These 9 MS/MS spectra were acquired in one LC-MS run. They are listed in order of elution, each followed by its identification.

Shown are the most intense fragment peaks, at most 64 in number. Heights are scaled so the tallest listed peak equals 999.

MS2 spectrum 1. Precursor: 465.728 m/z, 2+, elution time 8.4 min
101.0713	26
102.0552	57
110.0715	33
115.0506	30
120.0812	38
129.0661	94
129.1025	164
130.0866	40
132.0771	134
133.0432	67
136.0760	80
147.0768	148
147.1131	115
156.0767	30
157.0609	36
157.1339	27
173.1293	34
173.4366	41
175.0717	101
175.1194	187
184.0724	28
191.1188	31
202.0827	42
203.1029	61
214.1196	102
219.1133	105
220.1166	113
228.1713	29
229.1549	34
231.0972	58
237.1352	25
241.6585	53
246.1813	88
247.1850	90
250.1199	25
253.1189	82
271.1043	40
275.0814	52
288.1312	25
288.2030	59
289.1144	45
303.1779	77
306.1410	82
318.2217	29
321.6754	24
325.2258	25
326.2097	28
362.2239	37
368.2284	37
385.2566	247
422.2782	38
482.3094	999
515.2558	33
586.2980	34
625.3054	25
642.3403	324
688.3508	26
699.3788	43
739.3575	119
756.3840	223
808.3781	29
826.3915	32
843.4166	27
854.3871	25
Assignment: SSNC[Carbamidomethyl]PPLR
Conf.: 0.99
Lower-ranked matches: none
Mods: carbamidomethylation on C4
Bond coverage: 7 of 7
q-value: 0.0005
Specificity: one end was not made by the enzyme
Fragment assignments: immonium C(cam) 133.0432; a2 147.0768; b2-H2O 157.0609; b2 175.0717; y1 175.1194; SN-H2O internal 184.0724; SN internal 202.0827; y4(2+) 241.6585; b3-H2O 271.1043; NC[Carbamidomethyl] internal 275.0814; y2 288.2030; b3 289.1144; y5(2+) 321.6754; y3-NH3 368.2284; y3 385.2566; y4 482.3094; y5 642.3403; y6-NH3 739.3575; y6 756.3840; y7-NH3 826.3915; y7 843.4166

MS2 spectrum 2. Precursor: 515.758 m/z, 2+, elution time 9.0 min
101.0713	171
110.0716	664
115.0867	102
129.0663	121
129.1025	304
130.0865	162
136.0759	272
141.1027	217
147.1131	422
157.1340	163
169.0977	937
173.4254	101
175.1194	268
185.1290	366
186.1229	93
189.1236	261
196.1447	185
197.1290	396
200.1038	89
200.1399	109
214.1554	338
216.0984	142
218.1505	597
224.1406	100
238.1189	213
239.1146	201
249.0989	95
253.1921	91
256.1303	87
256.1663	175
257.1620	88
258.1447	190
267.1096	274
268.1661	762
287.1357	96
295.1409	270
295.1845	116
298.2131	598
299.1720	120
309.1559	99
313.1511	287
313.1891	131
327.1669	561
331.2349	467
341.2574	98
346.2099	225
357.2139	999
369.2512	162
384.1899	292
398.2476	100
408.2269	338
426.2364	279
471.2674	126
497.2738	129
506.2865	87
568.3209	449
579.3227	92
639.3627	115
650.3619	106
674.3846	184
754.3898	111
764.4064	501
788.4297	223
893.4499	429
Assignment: HENAYGLAR
Conf.: 0.90
Lower-ranked matches: none
Mods: none
Bond coverage: 5 of 8
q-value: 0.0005
Specificity: one end was not made by the enzyme
Fragment assignments: immonium H 110.0716; immonium Y 136.0759; y1 175.1194; a2 239.1146; b2-H2O 249.0989; b2 267.1096; y5 579.3227; y6 650.3619; y7 764.4064; y8 893.4499

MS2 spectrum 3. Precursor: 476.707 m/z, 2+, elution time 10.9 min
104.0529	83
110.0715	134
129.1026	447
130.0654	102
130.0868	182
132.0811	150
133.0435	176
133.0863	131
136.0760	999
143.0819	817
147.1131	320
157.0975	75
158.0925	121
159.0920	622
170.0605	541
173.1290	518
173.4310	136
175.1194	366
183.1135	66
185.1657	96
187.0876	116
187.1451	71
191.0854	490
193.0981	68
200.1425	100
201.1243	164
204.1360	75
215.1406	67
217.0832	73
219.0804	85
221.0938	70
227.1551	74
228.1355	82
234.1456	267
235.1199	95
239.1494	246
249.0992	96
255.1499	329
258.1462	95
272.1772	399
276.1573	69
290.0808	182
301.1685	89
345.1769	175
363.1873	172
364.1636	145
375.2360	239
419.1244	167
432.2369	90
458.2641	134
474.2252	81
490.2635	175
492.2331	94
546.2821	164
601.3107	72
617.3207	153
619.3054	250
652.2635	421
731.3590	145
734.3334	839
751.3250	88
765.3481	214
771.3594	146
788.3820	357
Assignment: SMDEDSLR
Conf.: 0.99
Lower-ranked matches: none
Mods: none
Bond coverage: 5 of 7
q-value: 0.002
Specificity: one end was not made by the enzyme
Fragment assignments: immonium M 104.0529; y1-NH3 158.0925; y1 175.1194; a2 191.0854; b2 219.0804; y3 375.2360; y4 490.2635; y5 619.3054; y6 734.3334

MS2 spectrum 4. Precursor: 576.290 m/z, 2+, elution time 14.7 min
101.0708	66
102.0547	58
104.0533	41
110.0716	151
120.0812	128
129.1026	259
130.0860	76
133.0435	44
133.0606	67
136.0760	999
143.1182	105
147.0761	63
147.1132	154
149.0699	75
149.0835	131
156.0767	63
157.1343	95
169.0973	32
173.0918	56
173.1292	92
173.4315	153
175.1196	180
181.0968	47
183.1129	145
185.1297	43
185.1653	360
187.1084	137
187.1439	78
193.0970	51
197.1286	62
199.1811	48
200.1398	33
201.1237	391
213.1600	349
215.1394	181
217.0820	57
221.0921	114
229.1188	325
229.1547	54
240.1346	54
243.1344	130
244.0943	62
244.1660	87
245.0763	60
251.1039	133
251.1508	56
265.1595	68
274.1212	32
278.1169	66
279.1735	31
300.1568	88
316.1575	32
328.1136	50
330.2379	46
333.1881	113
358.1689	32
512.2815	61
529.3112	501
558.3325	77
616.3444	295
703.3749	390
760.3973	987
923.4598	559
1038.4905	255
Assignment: LDYGSSPVGTR
Conf.: 0.99
Lower-ranked matches: none
Mods: none
Bond coverage: 8 of 10
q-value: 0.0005
Specificity: one end was not made by the enzyme
Fragment assignments: immonium Y 136.0760; y1 175.1196; YG-CO internal 193.0970; PV internal 197.1286; a2 201.1237; YG internal 221.0921; b2 229.1188; y5(2+) 265.1595; y3 333.1881; y5-NH3 512.2815; y5 529.3112; y6 616.3444; y7 703.3749; y8 760.3973; y9 923.4598; y10 1038.4905

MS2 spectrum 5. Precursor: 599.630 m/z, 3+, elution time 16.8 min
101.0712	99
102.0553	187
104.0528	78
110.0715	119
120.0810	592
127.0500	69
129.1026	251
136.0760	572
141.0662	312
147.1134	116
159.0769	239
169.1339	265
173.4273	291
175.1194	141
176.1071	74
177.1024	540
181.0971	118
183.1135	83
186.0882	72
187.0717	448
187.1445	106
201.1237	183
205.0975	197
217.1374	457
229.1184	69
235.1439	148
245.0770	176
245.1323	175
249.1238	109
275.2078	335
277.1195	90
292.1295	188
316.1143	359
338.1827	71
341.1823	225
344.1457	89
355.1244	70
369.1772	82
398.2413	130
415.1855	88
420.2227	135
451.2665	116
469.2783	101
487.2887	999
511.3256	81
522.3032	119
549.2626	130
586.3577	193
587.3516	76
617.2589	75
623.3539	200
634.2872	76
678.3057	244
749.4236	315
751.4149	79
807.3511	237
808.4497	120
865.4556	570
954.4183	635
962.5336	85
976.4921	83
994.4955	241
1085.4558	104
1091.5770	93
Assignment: ADEVYQENVYVPDKK
Conf.: 0.99
Lower-ranked matches: none
Mods: none
Bond coverage: 10 of 14
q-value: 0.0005
Specificity: one end was not made by the enzyme
Fragment assignments: immonium Q 101.0712; immonium E 102.0553; y1-H2O 129.1026; immonium Y 136.0760; y1 147.1134; a2 159.0769; b2 187.0717; y4-H2O(2+) 235.1439; y2 275.2078; b3 316.1143; PDK internal 341.1823; DEV internal 344.1457; b4 415.1855; y4-H2O 469.2783; y4 487.2887; y5 586.3577; y6 749.4236; y8 962.5336; y9 1091.5770

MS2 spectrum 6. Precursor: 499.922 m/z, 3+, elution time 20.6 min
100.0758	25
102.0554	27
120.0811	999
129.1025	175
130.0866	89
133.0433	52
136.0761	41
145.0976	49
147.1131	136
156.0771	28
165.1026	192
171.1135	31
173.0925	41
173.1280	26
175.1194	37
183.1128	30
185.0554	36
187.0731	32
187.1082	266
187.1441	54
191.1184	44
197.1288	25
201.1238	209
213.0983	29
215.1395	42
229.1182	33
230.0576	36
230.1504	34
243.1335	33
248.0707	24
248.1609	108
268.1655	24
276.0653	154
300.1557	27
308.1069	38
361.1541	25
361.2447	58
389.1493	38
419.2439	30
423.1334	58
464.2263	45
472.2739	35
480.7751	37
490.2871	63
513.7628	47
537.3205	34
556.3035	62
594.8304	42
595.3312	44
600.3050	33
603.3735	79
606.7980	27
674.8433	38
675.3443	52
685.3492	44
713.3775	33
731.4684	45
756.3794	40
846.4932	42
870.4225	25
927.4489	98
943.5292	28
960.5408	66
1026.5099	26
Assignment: FC[Carbamidomethyl]DINDKLELTK at M+2
Conf.: 0.99
Lower-ranked matches: none
Mods: carbamidomethylation on C2
Bond coverage: 11 of 11
Fragment assignments: immonium E 102.0554; immonium F 120.0811; y1-H2O 129.1025; y1-NH3 130.0866; immonium C(cam) 133.0433; y1 147.1131; LT-CO internal 187.1441; LT-H2O internal 197.1288; DI-CO internal 201.1238; LT internal 215.1395; DI internal 229.1182; y2-H2O 230.1504; LE internal 243.1335; C[Carbamidomethyl]D-CO internal 248.0707; y2 248.1609; C[Carbamidomethyl]D internal 276.0653; b2 308.1069; y3 361.2447; C[Carbamidomethyl]DI internal 389.1493; b3 423.1334; y4-H2O 472.2739; y8(2+) 480.7751; y4 490.2871; y9(2+) 537.3205; y10(2+) 594.8304; y10(2+) M+1 595.3312; y5 603.3735; y11(2+) 674.8433; y11(2+) M+1 675.3443; y6 731.4684; y7 846.4932; y8 960.5408

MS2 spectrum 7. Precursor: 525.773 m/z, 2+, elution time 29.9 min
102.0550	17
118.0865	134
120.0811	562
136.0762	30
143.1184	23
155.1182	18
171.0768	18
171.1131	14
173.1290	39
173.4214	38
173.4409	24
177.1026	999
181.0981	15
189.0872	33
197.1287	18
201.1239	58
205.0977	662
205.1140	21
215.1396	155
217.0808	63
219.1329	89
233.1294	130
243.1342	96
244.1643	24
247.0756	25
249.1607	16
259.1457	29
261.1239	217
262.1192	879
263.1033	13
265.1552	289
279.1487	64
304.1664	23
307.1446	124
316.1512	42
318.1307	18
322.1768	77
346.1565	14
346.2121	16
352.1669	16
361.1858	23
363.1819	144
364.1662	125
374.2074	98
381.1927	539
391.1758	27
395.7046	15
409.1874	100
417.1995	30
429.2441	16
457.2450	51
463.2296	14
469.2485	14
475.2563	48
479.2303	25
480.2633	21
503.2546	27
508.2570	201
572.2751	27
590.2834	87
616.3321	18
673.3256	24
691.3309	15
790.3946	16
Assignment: LEPYITDTV
Conf.: 0.85
Lower-ranked matches: none
Mods: none
Bond coverage: 5 of 8
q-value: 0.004
Specificity: one end was not made by the enzyme
Fragment assignments: immonium E 102.0550; y1 118.0865; immonium Y 136.0762; y2-H2O 201.1239; a2 215.1396; y2 219.1329; b2 243.1342; y3-H2O 316.1512; b3-H2O 322.1768; y4-H2O 417.1995; a4 475.2563; b4 503.2546; b5 616.3321; y7-H2O 790.3946

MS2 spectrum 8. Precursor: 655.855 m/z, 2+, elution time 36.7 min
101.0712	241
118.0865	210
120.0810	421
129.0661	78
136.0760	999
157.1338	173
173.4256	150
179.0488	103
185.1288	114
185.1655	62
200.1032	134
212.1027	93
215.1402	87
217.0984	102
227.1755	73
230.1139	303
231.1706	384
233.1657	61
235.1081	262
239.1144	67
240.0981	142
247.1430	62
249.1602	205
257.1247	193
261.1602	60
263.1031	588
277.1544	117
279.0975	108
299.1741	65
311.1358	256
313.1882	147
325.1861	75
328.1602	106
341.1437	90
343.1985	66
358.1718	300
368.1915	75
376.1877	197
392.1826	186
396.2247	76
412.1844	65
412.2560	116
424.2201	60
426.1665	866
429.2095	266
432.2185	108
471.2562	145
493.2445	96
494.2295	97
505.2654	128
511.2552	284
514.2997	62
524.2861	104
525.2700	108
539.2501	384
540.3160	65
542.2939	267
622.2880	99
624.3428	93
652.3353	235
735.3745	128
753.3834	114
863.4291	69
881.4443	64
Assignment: FDYILTQQALV
Conf.: 0.99
Lower-ranked matches: none
Mods: none
Bond coverage: 8 of 10
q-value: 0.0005
Specificity: one end was not made by the enzyme
Fragment assignments: immonium Q 101.0712; y1 118.0865; immonium F 120.0810; immonium Y 136.0760; AL-CO internal 157.1338; AL internal 185.1288; QA internal 200.1032; TQ-H2O internal 212.1027; LT internal 215.1402; IL internal 227.1755; TQ internal 230.1139; y2 231.1706; a2 235.1081; YI-CO internal 249.1602; QQ internal 257.1247; b2 263.1031; YI internal 277.1544; DY internal 279.0975; QAL internal 313.1882; LTQ-H2O internal 325.1861; QQA internal 328.1602; LTQ internal 343.1985; TQQ internal 358.1718; DYI internal 392.1826; y4-H2O 412.2560; b3 426.1665; TQQA internal 429.2095; LTQQ internal 471.2562; DYIL internal 505.2654; a4 511.2552; b4 539.2501; a5 624.3428; b5 652.3353; b6-H2O 735.3745; b6 753.3834; b7-H2O 863.4291; b7 881.4443

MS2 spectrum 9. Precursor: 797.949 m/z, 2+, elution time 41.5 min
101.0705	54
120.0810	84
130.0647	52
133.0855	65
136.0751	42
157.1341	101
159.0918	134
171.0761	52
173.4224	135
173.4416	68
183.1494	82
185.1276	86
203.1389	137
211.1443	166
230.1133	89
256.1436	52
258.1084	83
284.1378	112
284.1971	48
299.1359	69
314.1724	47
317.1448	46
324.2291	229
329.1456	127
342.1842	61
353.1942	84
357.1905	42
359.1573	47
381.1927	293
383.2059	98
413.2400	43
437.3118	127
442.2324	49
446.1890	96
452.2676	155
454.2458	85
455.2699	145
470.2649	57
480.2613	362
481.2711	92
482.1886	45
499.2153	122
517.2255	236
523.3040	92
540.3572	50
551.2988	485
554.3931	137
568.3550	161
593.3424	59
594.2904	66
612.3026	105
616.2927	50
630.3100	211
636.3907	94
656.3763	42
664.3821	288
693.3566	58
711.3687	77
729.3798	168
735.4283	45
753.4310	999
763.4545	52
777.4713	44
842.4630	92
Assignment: STQEAIVLPPWVALA
Conf.: 0.99
Lower-ranked matches: none
Mods: none
Bond coverage: 8 of 14
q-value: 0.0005
Specificity: one end was not made by the enzyme
Fragment assignments: immonium Q 101.0705; immonium W 159.0918; b2-H2O 171.0761; y2-H2O 185.1276; y2 203.1389; AIV internal 284.1971; b3-H2O 299.1359; EAI internal 314.1724; b3 317.1448; QEA internal 329.1456; WVA internal 357.1905; TQE internal 359.1573; PPW internal 381.1927; PWV internal 383.2059; EAIV internal 413.2400; QEAI internal 442.2324; b4 446.1890; PWVA internal 454.2458; PPWV internal 480.2613; b5-H2O 499.2153; b5 517.2255; PPWVA internal 551.2988; b6-H2O 612.3026; b6 630.3100; y6 656.3763; PPWVAL internal 664.3821; b7-H2O 711.3687; b7 729.3798; y7 753.4310; b8 842.4630

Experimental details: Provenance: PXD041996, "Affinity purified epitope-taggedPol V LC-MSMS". Sample source (organism): Arabidopsis thaliana. Anti-FLAG affinity purification of Pol V from T87 cells, anion exchange, filter-aided urea/IAA processing, trypsin digestion; C18 nanoLC 60 min gradient, Q Exactive data-dependent top 10 HCD. Experimental condition: strain: T87 cell line; material: cultured cells; genotype: stably expressing 3xFLAG-10xHis-NRPE1 and GFP; extract: anti-FLAG affinity purified Pol V complex; medium: JPL3 medium. The sample was digested using trypsin. MS/MS on Q Exactive, fragmentation by HCD.